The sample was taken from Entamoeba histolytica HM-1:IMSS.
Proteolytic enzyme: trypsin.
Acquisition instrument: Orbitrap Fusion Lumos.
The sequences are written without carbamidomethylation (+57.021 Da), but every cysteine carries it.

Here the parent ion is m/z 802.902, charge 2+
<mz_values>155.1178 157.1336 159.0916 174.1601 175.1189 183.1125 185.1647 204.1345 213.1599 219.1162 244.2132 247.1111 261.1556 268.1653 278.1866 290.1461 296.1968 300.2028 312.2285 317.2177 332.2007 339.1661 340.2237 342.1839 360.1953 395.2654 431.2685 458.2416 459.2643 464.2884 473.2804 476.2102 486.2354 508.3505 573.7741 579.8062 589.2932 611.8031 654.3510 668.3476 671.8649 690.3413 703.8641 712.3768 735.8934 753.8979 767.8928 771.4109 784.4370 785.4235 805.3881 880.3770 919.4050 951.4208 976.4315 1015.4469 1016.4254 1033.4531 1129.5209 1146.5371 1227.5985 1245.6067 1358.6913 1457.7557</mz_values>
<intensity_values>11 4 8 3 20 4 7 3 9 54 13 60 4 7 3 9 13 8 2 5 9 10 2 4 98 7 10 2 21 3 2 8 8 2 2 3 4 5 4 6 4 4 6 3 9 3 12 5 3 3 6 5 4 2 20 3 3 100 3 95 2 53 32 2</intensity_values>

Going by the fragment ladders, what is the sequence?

A precursor at m/z 802.902 with charge 2+ means a neutral mass of 1603.789 Da.

The y-ion series, read from the C-terminus, with a start of 19.018 (water plus a proton):
y1 175.1189: +156.1011 = R
y2 290.1461: +115.0272 = D
y(n) 476.2102: +186.0641 = a gap, perhaps W, or A + D, or E + G
y(n) 589.2932: +113.0830 = L/I
y(n) 690.3413: +101.0481 = T
y(n) 919.4050: +229.0637 = a gap, perhaps D + N
y(n) 976.4315: +57.0265 = G
y(n) 1033.4531: +57.0216 = G
y(n) 1146.5371: +113.0840 = L/I
y(n) 1245.6067: +99.0696 = V
y(n) 1358.6913: +113.0846 = L/I
y(n) 1457.7557: +99.0644 = V
Gap from the last y ion to MH+: 147.04 = M(+15.99)

The b ions, taken from the N-terminus, build up from a proton (1.007):
b2 247.1111: +246.1038 = a gap, perhaps M(+15.99) + V
b3 360.1953: +113.0842 = L/I
b4 459.2643: +99.0690 = V

What the steps support is M[Oxidation]VLVLGG<gap 229.0637>TL<gap 186.0641>DR; they leave the rest open. Any L could be I.

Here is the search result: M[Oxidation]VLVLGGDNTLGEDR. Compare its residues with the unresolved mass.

229.0637 = DN (calculated 229.070)
186.0641 = GE (calculated 186.064)
The peptide's calculated mass is 1603.788 Da.

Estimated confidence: 99%
Interpreted peaks:
1033.4531	y10
360.1953	b3
1146.5371	y11
247.1111	b2
219.1162	a2
1245.6067	y12
1358.6913	y13
459.2643	b4
976.4315	y9
175.1189	y1
296.1968	b3-CH4SO
431.2685	a4
290.1461	y2
332.2007	a3
213.1599	int VL
476.2102	y4
395.2654	b4-CH4SO
185.1647	int VL-CO
183.1125	b2-CH4SO
919.4050	y8
690.3413	y6
342.1839	b3-H2O
589.2932	y5
1016.4254	y10-NH3
1015.4469	y10-H2O
1129.5209	y11-NH3
573.7741	y11^2
1457.7557	y14
312.2285	int VLV
508.3505	b5-CH4SO
1227.5985	y12-H2O